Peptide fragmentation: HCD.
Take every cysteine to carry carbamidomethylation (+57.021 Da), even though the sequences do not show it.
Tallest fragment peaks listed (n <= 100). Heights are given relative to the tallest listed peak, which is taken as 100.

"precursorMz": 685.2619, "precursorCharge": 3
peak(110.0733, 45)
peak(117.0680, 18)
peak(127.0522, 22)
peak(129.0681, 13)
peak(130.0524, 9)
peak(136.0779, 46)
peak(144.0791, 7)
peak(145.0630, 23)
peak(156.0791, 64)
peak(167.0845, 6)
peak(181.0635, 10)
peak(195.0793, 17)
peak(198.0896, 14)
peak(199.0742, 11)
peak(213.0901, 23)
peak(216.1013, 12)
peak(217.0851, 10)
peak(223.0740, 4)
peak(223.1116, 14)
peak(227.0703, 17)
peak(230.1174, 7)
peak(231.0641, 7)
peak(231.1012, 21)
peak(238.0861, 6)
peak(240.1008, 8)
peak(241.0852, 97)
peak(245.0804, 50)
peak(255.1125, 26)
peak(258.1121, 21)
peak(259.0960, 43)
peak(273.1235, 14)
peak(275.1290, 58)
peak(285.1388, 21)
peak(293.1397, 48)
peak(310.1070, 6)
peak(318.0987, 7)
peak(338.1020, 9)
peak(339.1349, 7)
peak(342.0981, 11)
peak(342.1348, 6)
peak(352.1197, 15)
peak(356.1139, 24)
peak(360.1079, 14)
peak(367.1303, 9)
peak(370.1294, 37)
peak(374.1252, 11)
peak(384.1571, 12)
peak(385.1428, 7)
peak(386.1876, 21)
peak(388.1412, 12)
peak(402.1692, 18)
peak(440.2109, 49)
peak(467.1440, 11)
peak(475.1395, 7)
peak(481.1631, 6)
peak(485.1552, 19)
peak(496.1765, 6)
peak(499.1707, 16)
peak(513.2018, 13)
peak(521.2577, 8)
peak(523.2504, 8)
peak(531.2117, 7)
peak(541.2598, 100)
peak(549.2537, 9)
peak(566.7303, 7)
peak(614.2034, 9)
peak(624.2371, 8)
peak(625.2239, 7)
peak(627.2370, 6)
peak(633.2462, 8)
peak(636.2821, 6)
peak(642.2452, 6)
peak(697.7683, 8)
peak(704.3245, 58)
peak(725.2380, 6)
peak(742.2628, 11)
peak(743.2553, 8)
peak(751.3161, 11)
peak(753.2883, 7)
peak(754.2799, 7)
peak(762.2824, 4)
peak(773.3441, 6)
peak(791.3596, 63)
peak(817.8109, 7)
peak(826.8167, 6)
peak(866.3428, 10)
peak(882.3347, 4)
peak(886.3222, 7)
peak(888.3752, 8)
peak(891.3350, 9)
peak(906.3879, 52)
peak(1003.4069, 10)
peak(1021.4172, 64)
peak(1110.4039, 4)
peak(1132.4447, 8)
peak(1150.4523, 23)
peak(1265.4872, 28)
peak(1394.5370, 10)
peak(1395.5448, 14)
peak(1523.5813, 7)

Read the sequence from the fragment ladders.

With m/z 685.2619 and charge 3+, the precursor has a neutral mass of 2052.764 Da.

The y series is read from the C-terminus and starts from water plus a proton (19.018):
y1 156.0791: +137.0613 = H
y2 293.1397: +137.0606 = H
y3 440.2109: +147.0712 = F
y4 541.2598: +101.0489 = T
y5 704.3245: +163.0647 = Y
y6 791.3596: +87.0351 = S
y7 906.3879: +115.0283 = D
y8 1021.4172: +115.0293 = D
y9 1150.4523: +129.0351 = E
y10 1265.4872: +115.0349 = D
y11 1394.5370: +129.0498 = E
y12 1523.5813: +129.0443 = E
Beyond the last y ion, up to the whole peptide (MH+): 530.19 = an open gap

b fragments, read from the N-terminus, starting with one proton (1.007):
b2 145.0630: +144.0557 = a gap that fits G + S (order open)
b3 273.1235: +128.0605 = Q
b4 402.1692: +129.0457 = E
b5 531.2117: +129.0425 = E

That gives {144.0557}QEEEEDEDDSYTFHH; these steps do not settle the rest.

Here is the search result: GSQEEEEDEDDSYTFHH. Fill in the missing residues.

- GS: calculated 144.053, observed 144.0557
Total: 2052.746 Da calculated, 2052.764 Da from the precursor.

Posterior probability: 0.99
Marked peaks: y_1 at 156.0791; y_2 at 293.1397; y_3 at 440.2109; y_4 at 541.2598; y_5 at 704.3245; y_6 at 791.3596; y_7 at 906.3879; y_8 at 1021.4172; y_9 at 1150.4523; y_10 at 1265.4872; y_10++ at 633.2462; y_11 at 1394.5370; y_11++ at 697.7683; y_12 at 1523.5813; y_13++ at 826.8167; y_14++ at 891.3350; b_2 at 145.0630; b_3 at 273.1235; b_4 at 402.1692; b_5 at 531.2117; y_2-H2O at 275.1290; y_4-H2O at 523.2504; y_6-H2O at 773.3441; y_7-H2O at 888.3752; y_8-H2O at 1003.4069; y_9-H2O at 1132.4447; y_9-H2O++ at 566.7303; y_10-H2O++ at 624.2371; y_12-H2O++ at 753.2883; y_13-H2O++ at 817.8109; y_14-H2O++ at 882.3347; b_2-H2O at 127.0522; b_3-H2O at 255.1125; b_4-H2O at 384.1571; b_4-NH3 at 385.1428; b_5-H2O at 513.2018; b_6-H2O at 642.2452; b_8-H2O at 886.3222; a_2 at 117.0680; int SQ-H2O at 198.0896; int SQ at 216.1013; int ED-CO at 217.0851; int ED-H2O at 227.0703; int QE-CO at 230.1174; int DD at 231.0641; int EE-CO at 231.1012; int QE-H2O at 240.1008; int EE-H2O at 241.0852; int ED at 245.0804; int QE at 258.1121; int EE at 259.0960; int FH at 285.1388; int DDS at 318.0987; int DED-H2O at 342.0981; int EED-H2O at 356.1139; int DED at 360.1079; int EEE-H2O at 370.1294; int EED at 374.1252; int TFH at 386.1876; int EEE at 388.1412; int DEDD at 475.1395; int DDSY at 481.1631; int YTFH at 549.2537; immonium H at 110.0733; immonium Y at 136.0779; y_11 isotope at 1395.5448